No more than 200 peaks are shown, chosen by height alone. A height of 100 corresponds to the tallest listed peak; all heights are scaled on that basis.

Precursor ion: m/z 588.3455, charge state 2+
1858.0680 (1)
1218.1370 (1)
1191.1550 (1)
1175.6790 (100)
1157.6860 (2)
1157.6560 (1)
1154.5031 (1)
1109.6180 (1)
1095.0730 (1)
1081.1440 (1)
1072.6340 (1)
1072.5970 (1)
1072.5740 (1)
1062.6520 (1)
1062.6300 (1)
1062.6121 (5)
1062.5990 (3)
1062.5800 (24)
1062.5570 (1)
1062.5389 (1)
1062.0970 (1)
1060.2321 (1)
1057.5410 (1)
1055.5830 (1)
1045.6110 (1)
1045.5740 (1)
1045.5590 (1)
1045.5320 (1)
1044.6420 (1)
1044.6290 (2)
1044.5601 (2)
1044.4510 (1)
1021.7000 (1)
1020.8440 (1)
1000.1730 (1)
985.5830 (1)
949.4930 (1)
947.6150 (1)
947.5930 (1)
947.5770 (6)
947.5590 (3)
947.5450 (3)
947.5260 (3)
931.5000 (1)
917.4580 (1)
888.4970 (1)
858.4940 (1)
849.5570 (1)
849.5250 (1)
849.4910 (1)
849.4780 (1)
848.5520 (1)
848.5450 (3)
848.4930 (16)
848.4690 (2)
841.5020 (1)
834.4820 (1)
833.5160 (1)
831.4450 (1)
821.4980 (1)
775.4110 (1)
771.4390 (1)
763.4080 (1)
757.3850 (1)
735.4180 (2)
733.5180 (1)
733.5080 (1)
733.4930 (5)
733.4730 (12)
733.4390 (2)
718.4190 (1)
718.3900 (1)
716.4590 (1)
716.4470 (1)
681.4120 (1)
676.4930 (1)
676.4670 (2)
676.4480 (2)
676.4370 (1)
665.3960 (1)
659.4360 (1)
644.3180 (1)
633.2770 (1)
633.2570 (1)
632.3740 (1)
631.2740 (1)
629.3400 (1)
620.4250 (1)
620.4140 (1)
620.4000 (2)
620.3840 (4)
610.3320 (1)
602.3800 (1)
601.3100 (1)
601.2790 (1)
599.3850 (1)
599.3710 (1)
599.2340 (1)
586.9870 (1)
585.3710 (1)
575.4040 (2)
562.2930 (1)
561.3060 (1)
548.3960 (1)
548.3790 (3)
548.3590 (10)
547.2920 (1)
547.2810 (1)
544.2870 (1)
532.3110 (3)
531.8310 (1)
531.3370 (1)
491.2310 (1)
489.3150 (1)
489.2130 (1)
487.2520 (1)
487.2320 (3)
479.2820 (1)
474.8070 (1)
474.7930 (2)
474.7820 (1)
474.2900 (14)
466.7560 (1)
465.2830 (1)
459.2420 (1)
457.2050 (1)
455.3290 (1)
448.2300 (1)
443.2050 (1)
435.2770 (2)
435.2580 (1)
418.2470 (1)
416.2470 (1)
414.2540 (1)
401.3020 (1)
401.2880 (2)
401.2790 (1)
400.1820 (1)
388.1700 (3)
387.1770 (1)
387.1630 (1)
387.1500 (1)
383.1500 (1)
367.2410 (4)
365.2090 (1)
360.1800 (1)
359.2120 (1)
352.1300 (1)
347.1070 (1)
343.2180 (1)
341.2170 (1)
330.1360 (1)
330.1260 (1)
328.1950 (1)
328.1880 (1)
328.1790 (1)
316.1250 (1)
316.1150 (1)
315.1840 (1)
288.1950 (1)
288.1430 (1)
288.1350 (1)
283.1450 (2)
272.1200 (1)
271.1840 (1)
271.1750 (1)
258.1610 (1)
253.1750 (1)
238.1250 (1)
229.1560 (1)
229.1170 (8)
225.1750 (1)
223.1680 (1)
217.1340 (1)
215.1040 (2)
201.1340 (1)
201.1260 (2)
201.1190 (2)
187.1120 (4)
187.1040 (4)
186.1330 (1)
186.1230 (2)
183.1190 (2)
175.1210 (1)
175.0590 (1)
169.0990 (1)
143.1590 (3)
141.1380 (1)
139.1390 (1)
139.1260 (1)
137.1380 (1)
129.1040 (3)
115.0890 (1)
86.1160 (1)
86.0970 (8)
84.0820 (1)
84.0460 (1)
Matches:
#1 IDVDGKFIRL	0.99
Error: +4.6 ppm
Share of listed intensity explained: 50%
Species: Homo sapiens
Neutral mass: 1174.676 Da
Residues the ladder does not order: R9-L10
Explained peaks: 84.0820 imm(K-NH3); 86.0970 imm(L/I); 201.1260 a2; 229.1170 b2; 271.1750 y2-NH3; 328.1880 b3; 367.2410 y6++; 387.1500 int DVDG; 401.2880 y3; 416.2470 y7-NH3++; 443.2050 b4; 465.2830 y8-H2O++; 474.2900 y8++; 474.7930 y8++ isotope; 531.3370 y4-NH3; 548.3590 y4; 610.3320 b6-H2O; 659.4360 y5-NH3; 676.4480 y5; 716.4470 y6-NH3; 733.4730 y6; 757.3850 b7-H2O; 775.4110 b7; 848.4930 y7; 888.4970 b8; 947.5590 y8; 1062.5990 y9; 1175.6790 precursor

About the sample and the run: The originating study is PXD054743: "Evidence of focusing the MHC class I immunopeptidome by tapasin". This sample is of Homo sapiens origin. Experimental condition: strain: LCL 721.220; material: B-lymphoblast cell line; genotype: HLA-B*44:05 with tapasin; extract: MHC class I immunoaffinity purified peptides, acid eluted; fraction: 4. The peptides under study were measured in the absence of a protease digestion step. The instrument used was TripleTOF 5600.